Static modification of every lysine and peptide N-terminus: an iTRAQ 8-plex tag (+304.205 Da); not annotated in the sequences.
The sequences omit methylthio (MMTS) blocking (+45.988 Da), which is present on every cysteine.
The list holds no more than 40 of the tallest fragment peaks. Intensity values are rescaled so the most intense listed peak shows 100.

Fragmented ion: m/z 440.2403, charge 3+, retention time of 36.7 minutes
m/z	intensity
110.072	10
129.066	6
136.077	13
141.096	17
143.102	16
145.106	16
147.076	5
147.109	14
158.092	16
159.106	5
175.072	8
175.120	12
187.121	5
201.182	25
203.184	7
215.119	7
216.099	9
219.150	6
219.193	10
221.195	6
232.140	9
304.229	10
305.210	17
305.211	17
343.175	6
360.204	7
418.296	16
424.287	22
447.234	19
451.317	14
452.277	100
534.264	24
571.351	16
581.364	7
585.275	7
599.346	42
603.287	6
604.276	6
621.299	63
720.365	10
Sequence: FFVSSSQGR
Estimated confidence: 0.99
Theoretical neutral mass: 1317.6984 Da | Mass error: +0.5 ppm | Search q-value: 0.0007 | Organism: Homo sapiens | Order taken from the database: none
Interpreted peaks: 452.277 [b1], 621.299 [y6], 599.346 [b2], 534.264 [y5], 424.287 [a1], 447.234 [y4], 305.211 [intact tag], 571.351 [a2], 158.092 [y1-NH3], 175.120 [y1], 720.365 [y7], 216.099 [int. SQ], 232.140 [y2], 175.072 [int. SS], 360.204 [y3], 603.287 [y6-H2O], 343.175 [y3-NH3], 604.276 [y6-NH3], 147.076 [int. SS-CO]

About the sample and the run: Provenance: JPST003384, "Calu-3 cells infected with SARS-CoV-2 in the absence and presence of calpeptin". Organism: Homo sapiens. The study examines how the proteome of the human lung adenocarcinoma cell line Calu-3 changes on SARS-CoV-2 infection. Infection was done with and without calpeptin, a cysteine protease inhibitor that acts on the viral protease Mpro and on host cathepsin L and calpain. Each sample was fractionated, apparently by cation exchange, and the fractions were analysed by LC-MS/MS. The sample: strain: Calu-3; material: cells. The protease here was trypsin. Instrument | TripleTOF 5600.